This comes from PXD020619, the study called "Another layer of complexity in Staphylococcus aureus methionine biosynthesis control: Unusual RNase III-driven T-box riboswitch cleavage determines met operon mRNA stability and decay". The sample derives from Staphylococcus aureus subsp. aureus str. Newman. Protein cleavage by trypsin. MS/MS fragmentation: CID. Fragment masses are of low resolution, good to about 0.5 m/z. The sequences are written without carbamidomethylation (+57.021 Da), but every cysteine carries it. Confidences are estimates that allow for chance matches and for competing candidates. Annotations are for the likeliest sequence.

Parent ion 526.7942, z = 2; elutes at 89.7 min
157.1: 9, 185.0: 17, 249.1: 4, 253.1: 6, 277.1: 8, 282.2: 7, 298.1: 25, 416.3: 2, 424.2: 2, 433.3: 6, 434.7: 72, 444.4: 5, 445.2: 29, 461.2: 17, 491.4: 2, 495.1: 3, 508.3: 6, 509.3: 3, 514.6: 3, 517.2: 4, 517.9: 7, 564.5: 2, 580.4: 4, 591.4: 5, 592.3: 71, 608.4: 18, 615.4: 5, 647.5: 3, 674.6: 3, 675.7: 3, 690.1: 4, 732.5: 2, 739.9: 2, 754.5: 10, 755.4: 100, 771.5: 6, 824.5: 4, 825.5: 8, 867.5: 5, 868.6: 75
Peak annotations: 282.2 is y2 | 445.2 is y3 | 592.3 is y4 | 755.4 is y5 | 868.6 is y6 | 434.7 is y6^2 | 298.1 is b3 | 461.2 is b4 | 608.4 is b5 | 771.5 is b6 | 157.1 is a2 | 433.3 is a4 | 580.4 is a5 | 185.0 is y1 or b2 | 517.9 is prec-18^2
Proposed peptides:
1. AIIYFYPR[Label:13C(6)15N(4)] [almost certain]
Chemical formula: C47[13C]6H75N7[15N]4O11
Precursor error: +0.8 ppm
Backbone bonds with an ion: 5 of 7
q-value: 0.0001
Organism: Staphylococcus aureus
Stretches of unproven order: A1-I2, P7-R8